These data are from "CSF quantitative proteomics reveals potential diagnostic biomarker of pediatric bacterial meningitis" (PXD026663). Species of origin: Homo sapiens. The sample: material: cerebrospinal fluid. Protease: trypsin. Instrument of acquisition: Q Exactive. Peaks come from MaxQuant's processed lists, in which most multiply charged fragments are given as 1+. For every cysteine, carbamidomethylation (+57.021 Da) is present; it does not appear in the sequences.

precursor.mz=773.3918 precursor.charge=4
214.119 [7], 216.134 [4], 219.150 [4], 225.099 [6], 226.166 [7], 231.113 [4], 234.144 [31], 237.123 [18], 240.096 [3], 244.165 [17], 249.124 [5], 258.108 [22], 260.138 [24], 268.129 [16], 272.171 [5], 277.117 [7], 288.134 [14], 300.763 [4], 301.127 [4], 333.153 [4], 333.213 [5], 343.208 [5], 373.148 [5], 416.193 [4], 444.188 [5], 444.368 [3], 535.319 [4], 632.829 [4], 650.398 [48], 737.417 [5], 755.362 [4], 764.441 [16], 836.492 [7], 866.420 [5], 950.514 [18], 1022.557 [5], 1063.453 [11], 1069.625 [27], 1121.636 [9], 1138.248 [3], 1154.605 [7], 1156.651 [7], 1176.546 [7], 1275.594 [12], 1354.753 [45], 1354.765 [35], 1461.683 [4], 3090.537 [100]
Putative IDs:
1) SSTWSMTAHGTTFELVPTSPPKDVTVVSK: uncertain, 60%
2) none of these: uncertain, 40%
Ion assignments:
mz,ion
234.144,y2
333.213,y3
1069.625,y10
535.319,y10++
1156.651,y11
1354.753,y13
216.134,y2-H2O
258.108,b3-H2O
444.188,b4-H2O
3090.537,precursor